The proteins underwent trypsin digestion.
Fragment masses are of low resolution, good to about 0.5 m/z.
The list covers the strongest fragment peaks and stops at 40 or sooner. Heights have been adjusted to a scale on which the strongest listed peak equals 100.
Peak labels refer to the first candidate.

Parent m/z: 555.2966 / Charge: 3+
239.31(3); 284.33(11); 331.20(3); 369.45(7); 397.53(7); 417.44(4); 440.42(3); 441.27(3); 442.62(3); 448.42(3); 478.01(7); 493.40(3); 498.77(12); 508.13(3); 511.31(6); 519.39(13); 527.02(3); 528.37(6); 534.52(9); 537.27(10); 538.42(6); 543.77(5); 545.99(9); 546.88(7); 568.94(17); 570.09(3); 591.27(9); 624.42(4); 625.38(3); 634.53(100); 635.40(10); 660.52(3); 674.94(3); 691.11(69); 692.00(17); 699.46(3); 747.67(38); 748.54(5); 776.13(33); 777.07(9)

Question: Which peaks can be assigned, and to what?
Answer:
417.44	y3 +IER
660.52	y5 +KD
568.94	y9²⁺
634.53	y10²⁺ +M
691.11	y11²⁺ +L
747.67	y12²⁺ +L
498.77	y12³⁺
776.13	y13²⁺ +G
284.33	b3 +LGL
397.53	b4 +L
528.37	b5 +M
624.42	b11²⁺

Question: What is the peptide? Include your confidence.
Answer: LGLLMDM(ox)TLKDIER, firm

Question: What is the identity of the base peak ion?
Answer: Peak at m/z 634.53, assigned y10²⁺: the last 10 residues (MDMTLKDIER), charge 2+.